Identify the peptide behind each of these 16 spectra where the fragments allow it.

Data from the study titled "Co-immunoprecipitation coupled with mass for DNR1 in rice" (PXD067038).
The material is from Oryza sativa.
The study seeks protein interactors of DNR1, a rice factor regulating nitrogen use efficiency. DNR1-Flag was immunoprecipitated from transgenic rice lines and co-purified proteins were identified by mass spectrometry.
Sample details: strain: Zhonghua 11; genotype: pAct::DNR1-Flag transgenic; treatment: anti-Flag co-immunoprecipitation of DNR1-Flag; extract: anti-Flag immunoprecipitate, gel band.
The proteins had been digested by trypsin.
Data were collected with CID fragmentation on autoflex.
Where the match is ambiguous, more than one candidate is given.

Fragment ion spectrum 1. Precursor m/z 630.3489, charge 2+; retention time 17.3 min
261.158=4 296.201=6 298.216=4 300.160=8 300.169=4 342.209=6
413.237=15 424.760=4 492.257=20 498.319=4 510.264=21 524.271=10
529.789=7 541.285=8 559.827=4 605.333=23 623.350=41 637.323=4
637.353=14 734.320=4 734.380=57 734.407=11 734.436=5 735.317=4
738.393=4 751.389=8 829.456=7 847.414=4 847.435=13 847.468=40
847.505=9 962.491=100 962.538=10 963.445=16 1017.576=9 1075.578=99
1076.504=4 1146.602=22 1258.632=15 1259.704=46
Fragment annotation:
| m/z | ion |
|---|---|
| 962.491 | y8 |
| 1075.578 | y9 |
| 734.380 | y6 |
| 623.350 | y5 |
| 847.468 | y7 |
| 605.333 | y5-H2O |
| 1146.602 | y10 |
| 510.264 | y4 |
| 492.257 | y4-H2O |
| 413.237 | b4 |
| 637.353 | b6 |
| 829.456 | y7-H2O |
| 298.216 | b3 |
Candidate peptides:
#1 LALDLE(-h2o)IATYR 0.80
#2 LALDIE(-h2o)IATYR 0.10
I/L variants: identical fragment masses.

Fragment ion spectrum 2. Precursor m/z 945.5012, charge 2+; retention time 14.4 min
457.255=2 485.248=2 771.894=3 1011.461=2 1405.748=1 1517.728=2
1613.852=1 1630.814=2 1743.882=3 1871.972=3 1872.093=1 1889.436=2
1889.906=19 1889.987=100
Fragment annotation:
| m/z | ion |
|---|---|
| 1889.987 | precursor |
| 1743.882 | b16 |
| 771.894 | y14²⁺ |
| 457.255 | a4 |
| 1517.728 | b14 |
| 485.248 | b4 |
| 1630.814 | b15 |
| 1011.461 | b9 |
| 1613.852 | y15 |
| 1405.748 | y13 |
Candidate peptides:
#1 YIAHPNEADGLHAQLLK 0.90
Monoisotopic mass: 1888.9795 Da
Mass error: +4.4 ppm

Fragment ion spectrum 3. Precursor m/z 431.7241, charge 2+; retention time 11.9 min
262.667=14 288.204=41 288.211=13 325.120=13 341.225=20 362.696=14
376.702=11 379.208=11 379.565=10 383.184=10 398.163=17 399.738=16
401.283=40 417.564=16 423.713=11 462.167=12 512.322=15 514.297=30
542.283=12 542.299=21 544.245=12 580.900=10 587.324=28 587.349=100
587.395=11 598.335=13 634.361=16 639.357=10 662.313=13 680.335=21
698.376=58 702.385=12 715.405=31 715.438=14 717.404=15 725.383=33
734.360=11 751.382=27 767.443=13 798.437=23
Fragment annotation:
| m/z | ion |
|---|---|
| 587.349 | y5 |
| 288.204 | y2 |
| 401.283 | y3 |
| 512.322 | y4-H2O |
| 462.167 | b4 |
Candidate peptides:
#1 (cam)-M(ox)AGELLR 0.35
#2 MGSGELLR 0.05

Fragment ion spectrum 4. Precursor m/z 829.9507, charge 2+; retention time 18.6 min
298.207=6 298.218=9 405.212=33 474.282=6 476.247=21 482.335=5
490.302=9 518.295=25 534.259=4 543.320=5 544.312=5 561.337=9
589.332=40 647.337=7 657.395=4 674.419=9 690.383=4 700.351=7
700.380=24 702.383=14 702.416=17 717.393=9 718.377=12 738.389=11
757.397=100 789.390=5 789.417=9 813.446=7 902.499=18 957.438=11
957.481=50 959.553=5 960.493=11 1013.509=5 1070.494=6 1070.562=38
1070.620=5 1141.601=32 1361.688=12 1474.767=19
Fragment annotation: none
Candidate peptides: no reliable match

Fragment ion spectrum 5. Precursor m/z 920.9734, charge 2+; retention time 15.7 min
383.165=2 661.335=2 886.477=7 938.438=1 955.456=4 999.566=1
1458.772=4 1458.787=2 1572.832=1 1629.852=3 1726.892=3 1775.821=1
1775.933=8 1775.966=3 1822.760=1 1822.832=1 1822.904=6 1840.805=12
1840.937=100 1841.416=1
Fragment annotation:
| m/z | ion |
|---|---|
| 1840.937 | precursor |
| 886.477 | y7 |
| 1458.772 | y13 |
| 955.456 | b10 |
| 1726.892 | y16 |
| 1629.852 | y15 |
| 661.335 | y5 |
| 383.165 | b4 |
| 1572.832 | y14 |
| 938.438 | b10-NH3 |
| 999.566 | y8 |
Candidate peptides:
#1 NPGNPSGAFIPKPM(ox)LER 0.90
Monoisotopic mass: 1839.9302 Da
Mass error: +1.1 ppm

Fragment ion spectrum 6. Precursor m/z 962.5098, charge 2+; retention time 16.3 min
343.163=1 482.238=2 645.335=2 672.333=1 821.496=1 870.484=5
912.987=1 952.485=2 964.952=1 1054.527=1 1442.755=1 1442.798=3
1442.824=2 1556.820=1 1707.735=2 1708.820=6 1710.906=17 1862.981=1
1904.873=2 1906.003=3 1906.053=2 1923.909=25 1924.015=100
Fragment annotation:
| m/z | ion |
|---|---|
| 1924.015 | precursor |
| 1710.906 | y16 |
| 870.484 | y7 |
| 1442.798 | y13 |
| 645.335 | y5 |
| 482.238 | b5 |
| 1054.527 | b11 |
| 1556.820 | y14 |
| 912.987 | y17²⁺ |
Candidate peptides:
#1 VNPGNPSGAFIPKPMLER 0.90
Monoisotopic mass: 1923.0037 Da
Mass error: +0.7 ppm

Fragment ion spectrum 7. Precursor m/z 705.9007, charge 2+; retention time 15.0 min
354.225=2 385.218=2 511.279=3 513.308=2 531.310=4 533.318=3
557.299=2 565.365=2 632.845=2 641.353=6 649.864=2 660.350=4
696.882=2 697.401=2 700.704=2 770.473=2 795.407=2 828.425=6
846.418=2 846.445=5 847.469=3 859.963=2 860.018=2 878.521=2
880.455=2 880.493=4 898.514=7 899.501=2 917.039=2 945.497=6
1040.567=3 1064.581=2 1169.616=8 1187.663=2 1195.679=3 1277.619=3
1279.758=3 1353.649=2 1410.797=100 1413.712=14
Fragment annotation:
| m/z | ion |
|---|---|
| 1410.797 | precursor |
| 1169.616 | y10 |
| 945.497 | y8 |
| 828.425 | y7-H2O |
| 846.445 | y7 |
| 531.310 | y5 |
| 660.350 | y6 |
| 880.493 | b7 |
| 1040.567 | y9-H2O |
| 513.308 | y5-H2O |
| 565.365 | b5 |
| 696.882 | precursor-H2O²⁺ |
| 1064.581 | b9 |
| 632.845 | b11²⁺ |
Candidate peptides:
#1 IKE(-h2o)IVWEPSISK 0.75

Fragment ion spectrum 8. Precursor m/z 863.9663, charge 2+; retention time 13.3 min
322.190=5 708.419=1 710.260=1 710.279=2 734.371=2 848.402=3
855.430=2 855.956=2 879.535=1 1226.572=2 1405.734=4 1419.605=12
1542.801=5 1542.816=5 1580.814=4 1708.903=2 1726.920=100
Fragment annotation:
| m/z | ion |
|---|---|
| 1726.920 | precursor |
| 1542.801 | y14 |
| 322.190 | b3 |
| 1405.734 | y13 |
| 1580.814 | b15 |
| 848.402 | b8 |
| 1226.572 | b12 |
| 734.371 | b14²⁺ |
| 879.535 | y8 |
Candidate peptides:
#1 IAHPNEADGLHAQLLK 0.90
Monoisotopic mass: 1725.9162 Da
Mass error: +1.1 ppm

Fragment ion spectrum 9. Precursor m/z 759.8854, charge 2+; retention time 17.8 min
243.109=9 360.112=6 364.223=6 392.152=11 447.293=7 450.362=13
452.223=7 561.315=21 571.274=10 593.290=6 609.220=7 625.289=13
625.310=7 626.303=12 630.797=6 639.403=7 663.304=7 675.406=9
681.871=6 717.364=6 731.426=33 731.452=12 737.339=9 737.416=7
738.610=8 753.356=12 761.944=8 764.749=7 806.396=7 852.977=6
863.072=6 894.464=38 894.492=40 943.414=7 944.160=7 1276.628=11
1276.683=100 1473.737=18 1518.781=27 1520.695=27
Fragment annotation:
| m/z | ion |
|---|---|
| 1276.683 | y11 |
| 894.492 | y7 |
| 731.426 | y6 |
| 1518.781 | precursor |
| 561.315 | y4 |
| 625.289 | b7 |
| 243.109 | b3 |
Candidate peptides:
#1 (cam)-GGAPDAVYGLLLC(cam)R 0.35

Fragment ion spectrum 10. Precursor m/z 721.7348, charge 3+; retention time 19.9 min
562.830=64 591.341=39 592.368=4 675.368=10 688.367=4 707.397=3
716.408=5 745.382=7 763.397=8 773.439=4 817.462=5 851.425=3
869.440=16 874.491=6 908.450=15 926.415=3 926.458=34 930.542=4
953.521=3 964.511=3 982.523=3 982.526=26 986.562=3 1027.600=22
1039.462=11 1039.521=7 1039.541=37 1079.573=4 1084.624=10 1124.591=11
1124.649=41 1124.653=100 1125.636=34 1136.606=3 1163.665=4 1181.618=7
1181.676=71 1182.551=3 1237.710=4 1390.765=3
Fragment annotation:
| m/z | ion |
|---|---|
| 1124.653 | y10 |
| 562.830 | y10²⁺ |
| 1039.541 | b8 |
| 926.458 | b7 |
| 1027.600 | y9 |
| 908.450 | b7-H2O |
| 763.397 | b6 |
| 745.382 | b6-H2O |
| 817.462 | y7 |
| 716.408 | y6 |
| 930.542 | y8 |
| 1136.606 | b9 |
Candidate peptides:
#1 (cam)-KFETLSYLPPLTVEDLLK 0.10
#2 K(cam)FETLSYLPPLTVEDLLK 0.10
#3 KFE(cam)TLSYLPPLTVEDLLK 0.05
#4 KFETLSYLPPLTVE(cam)DLLK 0.05
Positional isomers that this scan does not fully resolve.

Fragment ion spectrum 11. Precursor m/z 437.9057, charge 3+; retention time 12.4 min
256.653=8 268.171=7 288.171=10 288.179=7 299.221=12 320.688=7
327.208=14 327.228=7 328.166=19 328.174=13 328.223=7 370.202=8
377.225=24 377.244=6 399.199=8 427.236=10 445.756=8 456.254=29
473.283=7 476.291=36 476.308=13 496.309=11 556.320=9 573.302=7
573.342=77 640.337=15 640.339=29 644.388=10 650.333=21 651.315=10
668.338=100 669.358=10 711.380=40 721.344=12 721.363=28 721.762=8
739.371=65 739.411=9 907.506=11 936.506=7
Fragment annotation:
| m/z | ion |
|---|---|
| 668.338 | b6 |
| 573.342 | y5 |
| 739.371 | b7 |
| 711.380 | a7 |
| 476.291 | y4 |
| 640.339 | a6 |
| 456.254 | b4 |
| 721.363 | b7-H2O |
| 377.225 | y3 |
| 650.333 | b6-H2O |
| 327.208 | b3 |
| 299.221 | a3 |
| 644.388 | y6 |
| 651.315 | b6-NH3 |
| 427.236 | int. PVMV |
| 556.320 | y5-NH3 |
Candidate peptides:
#1 RAVET(-h2o)EAPVMVK 0.55
#2 RAVETE(-h2o)APVMVK 0.35
Positional isomers that this scan does not fully resolve.

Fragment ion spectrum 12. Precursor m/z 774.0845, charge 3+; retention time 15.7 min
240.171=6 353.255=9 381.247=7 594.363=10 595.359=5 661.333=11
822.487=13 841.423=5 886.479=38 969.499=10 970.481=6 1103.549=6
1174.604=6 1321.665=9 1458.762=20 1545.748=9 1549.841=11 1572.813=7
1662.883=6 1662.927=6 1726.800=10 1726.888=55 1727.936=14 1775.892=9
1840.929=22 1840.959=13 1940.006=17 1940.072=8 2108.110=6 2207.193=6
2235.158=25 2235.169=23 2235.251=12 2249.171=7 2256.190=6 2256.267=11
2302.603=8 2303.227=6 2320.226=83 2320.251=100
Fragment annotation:
| m/z | ion |
|---|---|
| 2320.251 | precursor |
| 1726.888 | y16 |
| 886.479 | y7 |
| 1840.929 | y17 |
| 1458.762 | y13 |
| 1940.006 | y18 |
| 661.333 | y5 |
| 594.363 | b6 |
| 353.255 | a4 |
| 1321.665 | b14 |
| 1572.813 | y14 |
| 381.247 | b4 |
| 1662.883 | y16-CH4SO |
| 2207.193 | y21 |
| 1174.604 | b13 |
| 2108.110 | y20 |
Candidate peptides:
#1 LVS(-h2o)VVNPGNPSGAFIPKPM(ox)LER 0.85
Monoisotopic mass: 2319.2409 Da
Mass error: -4.0 ppm

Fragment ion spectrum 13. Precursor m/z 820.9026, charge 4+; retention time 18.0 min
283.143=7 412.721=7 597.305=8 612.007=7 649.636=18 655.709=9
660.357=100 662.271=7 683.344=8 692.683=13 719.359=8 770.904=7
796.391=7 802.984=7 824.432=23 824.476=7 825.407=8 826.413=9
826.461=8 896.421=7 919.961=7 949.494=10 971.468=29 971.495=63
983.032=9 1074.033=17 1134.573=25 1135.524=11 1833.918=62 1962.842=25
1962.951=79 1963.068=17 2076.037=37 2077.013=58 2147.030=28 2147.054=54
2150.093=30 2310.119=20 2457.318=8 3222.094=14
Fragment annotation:
| m/z | ion |
|---|---|
| 1962.951 | b17 |
| 971.495 | y7 |
| 1833.918 | b16 |
| 2147.054 | b19 |
| 2076.037 | b18 |
| 1134.573 | y8 |
| 824.432 | y6 |
| 2310.119 | b20 |
| 1074.033 | b19²⁺ |
| 692.683 | b18³⁺ |
| 949.494 | b8 |
| 283.143 | b5²⁺ |
| 796.391 | b14²⁺ |
| 412.721 | y6²⁺ |
Candidate peptides:
#1 (cam)-EGIHAQQKEPM(ox)IGVNQELAYFYPELFR 0.10
#2 EGIH(cam)AQQKEPM(ox)IGVNQELAYFYPELFR 0.10
#3 E(cam)GIHAQQKEPM(ox)IGVNQELAYFYPELFR 0.05
Positional isomers that this scan does not fully resolve.

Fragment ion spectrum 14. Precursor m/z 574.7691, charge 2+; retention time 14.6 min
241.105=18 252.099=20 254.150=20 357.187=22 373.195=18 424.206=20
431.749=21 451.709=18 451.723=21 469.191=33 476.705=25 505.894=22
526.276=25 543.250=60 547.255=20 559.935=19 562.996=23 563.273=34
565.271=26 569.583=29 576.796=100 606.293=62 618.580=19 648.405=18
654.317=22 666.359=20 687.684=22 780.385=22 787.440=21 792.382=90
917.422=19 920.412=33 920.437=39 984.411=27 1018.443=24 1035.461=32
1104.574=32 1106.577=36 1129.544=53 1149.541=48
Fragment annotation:
| m/z | ion |
|---|---|
| 792.382 | y5 |
| 606.293 | y4 |
| 543.250 | b4 |
| 920.437 | y6 |
| 1035.461 | y7 |
| 984.411 | b7-H2O |
| 1018.443 | y7-NH3 |
| 451.709 | y6-H2O²⁺ |
Candidate peptides:
#1 LDQWLC(cam)E(cam)K 0.65
#2 LDQWLC(cam)EK(cam) 0.10
Positional isomers that this scan does not fully resolve.

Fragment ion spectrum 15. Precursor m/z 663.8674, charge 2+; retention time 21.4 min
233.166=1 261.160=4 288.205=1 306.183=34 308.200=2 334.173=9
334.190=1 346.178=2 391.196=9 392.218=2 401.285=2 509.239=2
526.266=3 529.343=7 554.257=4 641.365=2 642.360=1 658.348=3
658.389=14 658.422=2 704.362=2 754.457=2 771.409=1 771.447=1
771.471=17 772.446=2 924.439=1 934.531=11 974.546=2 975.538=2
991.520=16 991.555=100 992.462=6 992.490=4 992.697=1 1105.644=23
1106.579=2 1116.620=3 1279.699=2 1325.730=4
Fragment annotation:
| m/z | ion |
|---|---|
| 771.471 | y6 |
| 934.531 | y7 |
| 391.196 | b3 |
| 554.257 | b4 |
| 526.266 | a4 |
| 401.285 | y3 |
| 288.205 | y2 |
| 924.439 | b7 |
Candidate peptides:
#1 LYNYQLELLR as its M+2 isotope 0.45
#2 LYNYLQELLR as its M+2 isotope 0.15
These differ by one swap of neighbours.

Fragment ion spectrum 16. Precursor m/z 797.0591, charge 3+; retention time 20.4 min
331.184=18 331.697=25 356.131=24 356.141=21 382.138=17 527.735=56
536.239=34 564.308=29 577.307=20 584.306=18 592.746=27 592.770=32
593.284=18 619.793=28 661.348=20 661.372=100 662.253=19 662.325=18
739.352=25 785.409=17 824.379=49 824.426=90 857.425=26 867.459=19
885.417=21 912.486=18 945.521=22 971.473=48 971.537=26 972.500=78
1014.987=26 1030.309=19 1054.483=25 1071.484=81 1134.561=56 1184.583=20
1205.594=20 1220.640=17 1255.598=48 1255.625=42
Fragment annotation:
| m/z | ion |
|---|---|
| 661.372 | y5 |
| 824.426 | y6 |
| 1071.484 | b9 |
| 1134.561 | y8 |
| 1255.598 | b11 |
| 564.308 | y4 |
| 739.352 | b7-H2O |
| 356.131 | b3-H2O |
| 885.417 | b8 |
| 1184.583 | b10 |
| 1205.594 | y9 |
| 331.184 | y5²⁺ |
Candidate peptides:
#1 EPM(ox)IGVNQE(cam)LAYFYPELFR 0.40